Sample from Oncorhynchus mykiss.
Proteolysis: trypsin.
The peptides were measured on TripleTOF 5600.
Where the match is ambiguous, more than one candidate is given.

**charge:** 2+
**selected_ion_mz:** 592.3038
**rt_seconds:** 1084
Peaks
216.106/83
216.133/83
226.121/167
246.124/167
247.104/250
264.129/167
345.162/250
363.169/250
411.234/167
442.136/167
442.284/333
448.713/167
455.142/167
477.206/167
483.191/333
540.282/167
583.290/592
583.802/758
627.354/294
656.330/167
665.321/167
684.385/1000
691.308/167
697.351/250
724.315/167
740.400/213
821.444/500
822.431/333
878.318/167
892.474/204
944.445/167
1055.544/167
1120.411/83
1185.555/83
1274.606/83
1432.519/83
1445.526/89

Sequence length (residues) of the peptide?
11 residues in total.

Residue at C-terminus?
Arginine, i.e. R.

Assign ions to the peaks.
* 442.284 = y(4)
* 627.354 = y(6) +GQ
* 684.385 = y(7) +G
* 821.444 = y(8) +H
* 892.474 = y(9) +A
* 1055.544 = y(10) +Y
* 363.169 = b(3) +QYA
* 345.162 = b(3)-18
* 724.315 = b(7)-18
* 583.802 = precursor-17^2+
* 226.121 = int. QP

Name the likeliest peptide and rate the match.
{"QYAHGGQPIGR": "confident, 99%"}

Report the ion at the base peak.
m/z 684.385 is labelled y(7), which refers to the last 7 residues (GGQPIGR), charge 1+.

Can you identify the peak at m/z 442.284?
It is y(4) at m/z 442.284: the last 4 residues (PIGR), charge 1+.